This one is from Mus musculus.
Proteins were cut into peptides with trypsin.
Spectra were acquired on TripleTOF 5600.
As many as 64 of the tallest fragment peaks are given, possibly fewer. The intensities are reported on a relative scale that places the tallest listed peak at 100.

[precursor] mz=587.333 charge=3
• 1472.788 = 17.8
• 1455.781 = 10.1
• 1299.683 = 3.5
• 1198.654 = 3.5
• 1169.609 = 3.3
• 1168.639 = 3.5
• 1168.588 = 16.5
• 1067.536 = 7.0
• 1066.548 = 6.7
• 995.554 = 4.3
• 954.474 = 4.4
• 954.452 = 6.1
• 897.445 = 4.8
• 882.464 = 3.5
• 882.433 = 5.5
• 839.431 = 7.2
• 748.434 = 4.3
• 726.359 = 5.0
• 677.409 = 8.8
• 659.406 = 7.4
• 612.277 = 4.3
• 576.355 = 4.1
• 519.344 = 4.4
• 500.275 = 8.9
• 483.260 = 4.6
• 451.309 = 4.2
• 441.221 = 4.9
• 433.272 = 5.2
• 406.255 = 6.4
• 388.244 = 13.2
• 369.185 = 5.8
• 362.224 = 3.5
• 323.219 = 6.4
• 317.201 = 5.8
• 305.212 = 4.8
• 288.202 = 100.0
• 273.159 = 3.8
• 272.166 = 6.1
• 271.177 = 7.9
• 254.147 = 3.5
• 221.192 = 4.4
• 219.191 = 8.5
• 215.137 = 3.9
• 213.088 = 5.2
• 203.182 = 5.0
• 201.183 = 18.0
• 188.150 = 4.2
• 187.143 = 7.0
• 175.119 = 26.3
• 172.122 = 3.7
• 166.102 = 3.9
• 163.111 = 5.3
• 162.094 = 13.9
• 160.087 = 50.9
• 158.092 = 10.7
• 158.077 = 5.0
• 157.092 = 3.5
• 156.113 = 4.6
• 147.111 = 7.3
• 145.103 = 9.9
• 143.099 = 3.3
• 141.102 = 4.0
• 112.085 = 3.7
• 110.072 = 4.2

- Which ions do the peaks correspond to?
  175.12 = y1; 288.20 = y2; 500.28 = y4; 406.26 = b1; 519.34 = b2; 576.36 = b3; 677.41 = b4; 748.43 = b5; 1472.79 = b11; 158.09 = y1-17; 271.18 = y2-17; 483.26 = y4-17; 882.43 = y7-17; 441.22 = y7-18(2+); 1066.55 = y9-17; 659.41 = b4-18; 1455.78 = b11-17; 369.19 = RPD internal; 112.09 = R-17 immonium; 305.21 = tag ion

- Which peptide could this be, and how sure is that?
  [+304.2054]-TLGTAINERPDLR [0.99]